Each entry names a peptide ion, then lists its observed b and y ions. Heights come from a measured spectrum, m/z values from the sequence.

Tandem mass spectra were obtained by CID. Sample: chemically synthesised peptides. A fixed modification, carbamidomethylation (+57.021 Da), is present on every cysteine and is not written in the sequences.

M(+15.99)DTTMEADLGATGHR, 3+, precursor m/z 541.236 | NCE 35
175.119	32	y1
185.103	41	y3^2
235.627	64	y4^2
263.070	421	b2
271.146	45	y5^2
299.656	99	y6^2
312.178	73	y2
356.198	238	y7^2
364.117	48	b3
369.199	187	y3
413.712	111	y8^2
449.230	228	y9^2
465.165	37	b4
470.247	297	y4
513.752	877	y10^2
541.284	5	y5
579.272	335	y11^2
596.205	145	b5
598.306	410	y6
629.796	928	y12^2
680.320	999	y13^2
711.390	70	y7
724.295	96	b14^2
725.248	89	b6
737.833	455	y14^2
796.285	31	b7
826.417	53	y8
897.454	38	y9
911.312	249	b8
1024.396	19	b9
1026.496	11	y10
1081.418	34	b10
1152.455	2	b11

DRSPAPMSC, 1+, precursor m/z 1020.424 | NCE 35
359.167	22	b3
397.121	7	y3
456.220	3	b4
494.174	126	y4
527.257	25	b5
565.211	13	y5
624.310	2	b6
662.264	48	y6
749.296	40	y7
755.350	18	b7
842.383	104	b8
905.397	999	y8

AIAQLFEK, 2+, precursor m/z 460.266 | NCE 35
147.113	21	y1
185.128	201	b2
256.166	39	b3
276.155	26	y2
332.687	1	y5^2
368.205	56	y6^2
384.224	24	b4
423.224	73	y3
424.747	33	y7^2
497.308	44	b5
536.308	68	y4
644.377	31	b6
664.366	101	y5
735.404	999	y6
773.419	79	b7
848.488	7	y7

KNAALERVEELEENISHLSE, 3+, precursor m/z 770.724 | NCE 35
235.092	17	y2
243.121	15	y4^2
243.145	15	b2
314.177	10	b6^2
314.182	10	b3
343.179	6	y6^2
348.177	24	y3
385.219	23	b4
392.227	8	b7^2
400.201	7	y7^2
441.761	30	b8^2
485.235	83	y4
498.303	36	b5
506.283	44	b9^2
529.243	18	y9^2
570.804	59	b10^2
572.267	107	y5
585.786	2	y10^2
627.346	110	b6
650.307	39	y11^2
685.352	84	y6
691.867	96	b12^2
756.389	159	b13^2
764.362	4	y13^2
783.447	13	b7
799.394	59	y7
813.410	126	b14^2
842.413	55	y14^2
869.952	280	b15^2
882.516	38	b8
913.468	324	b16^2
928.437	78	y8
963.476	78	y16^2
981.998	299	b17^2
998.995	78	y17^2
1011.558	29	b9
1034.513	250	y18^2
1038.540	262	b18^2
1057.480	59	y9
1082.056	232	b19^2
1091.535	999	y19^2
1140.601	24	b10
1170.564	27	y10
1253.685	9	b11
1299.606	29	y11
1382.727	10	b12
1428.649	10	y12
1511.770	4	b13
1527.717	4	y13
1825.929	1	b16